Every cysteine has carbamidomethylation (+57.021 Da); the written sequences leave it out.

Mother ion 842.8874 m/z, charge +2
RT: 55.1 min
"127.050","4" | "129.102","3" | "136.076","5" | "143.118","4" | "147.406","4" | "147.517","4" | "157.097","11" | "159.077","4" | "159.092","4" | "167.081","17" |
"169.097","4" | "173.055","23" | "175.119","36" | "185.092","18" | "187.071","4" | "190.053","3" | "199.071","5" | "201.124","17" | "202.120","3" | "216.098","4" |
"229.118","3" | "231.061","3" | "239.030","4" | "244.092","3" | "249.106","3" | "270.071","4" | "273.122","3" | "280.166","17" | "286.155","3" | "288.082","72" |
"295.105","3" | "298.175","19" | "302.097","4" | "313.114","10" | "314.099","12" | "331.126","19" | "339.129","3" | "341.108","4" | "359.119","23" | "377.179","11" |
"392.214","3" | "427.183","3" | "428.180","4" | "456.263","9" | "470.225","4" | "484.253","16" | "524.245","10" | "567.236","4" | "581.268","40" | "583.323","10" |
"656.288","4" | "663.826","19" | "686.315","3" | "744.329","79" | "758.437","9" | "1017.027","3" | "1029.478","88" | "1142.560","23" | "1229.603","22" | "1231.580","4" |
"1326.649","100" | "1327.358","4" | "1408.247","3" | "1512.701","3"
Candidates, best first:
1. GDDAPSLWVYGFSDR 99%
Calculated monoisotopic mass: 1683.7529 Da
Precursor mass error: +4.4 ppm
Backbone bonds with an ion: 11 of 14
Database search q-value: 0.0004
Neutral mass: 1683.760 Da
Specificity: one end was not made by the enzyme
Order not fixed by the main ion series: G1-D2, W8-V9, S13-D14
What each peak is:
"127.050","4" ? | "129.102","3" ? | "136.076","5" Imm-Y | "143.118","4" ? | "147.406","4" ? | "147.517","4" ? | "157.097","11" int PS-CO | "159.077","4" int DA-CO | "159.092","4" Imm-W | "167.081","17" int PS-H2O |
"169.097","4" int AP | "173.055","23" b2 | "175.119","36" y1 | "185.092","18" int PS | "187.071","4" int DA | "190.053","3" ? | "199.071","5" ? | "201.124","17" int SL | "202.120","3" ? | "216.098","4" ? |
"229.118","3" ? | "231.061","3" int DD | "239.030","4" ? | "244.092","3" ? | "249.106","3" ? | "270.071","4" b3-H2O | "273.122","3" y2-NH3 | "280.166","17" int PSL-H2O | "286.155","3" int WV | "288.082","72" b3 |
"295.105","3" ? | "298.175","19" int PSL | "302.097","4" int DDA | "313.114","10" ? | "314.099","12" ? | "331.126","19" a4 | "339.129","3" ? | "341.108","4" b4-H2O | "359.119","23" b4 | "377.179","11" y3 |
"392.214","3" ? | "427.183","3" ? | "428.180","4" ? | "456.263","9" ? | "470.225","4" ? | "484.253","16" int PSLW | "524.245","10" y4 | "567.236","4" ? | "581.268","40" y5 | "583.323","10" int PSLWV |
"656.288","4" b7 | "663.826","19" y11(2+) | "686.315","3" ? | "744.329","79" y6 | "758.437","9" ? | "1017.027","3" ? | "1029.478","88" y8 | "1142.560","23" y9 | "1229.603","22" y10 | "1231.580","4" ? |
"1326.649","100" y11 | "1327.358","4" ? | "1408.247","3" ? | "1512.701","3" y13

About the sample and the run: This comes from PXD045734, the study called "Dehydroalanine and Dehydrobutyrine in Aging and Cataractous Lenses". Sampled organism(s): Homo sapiens. Sample details: material: lens fiber cells; extract: urea-insoluble fraction; lens region: cortex. The peptides come from proteins digested with trypsin. Spectra were recorded on Q Exactive using HCD fragmentation.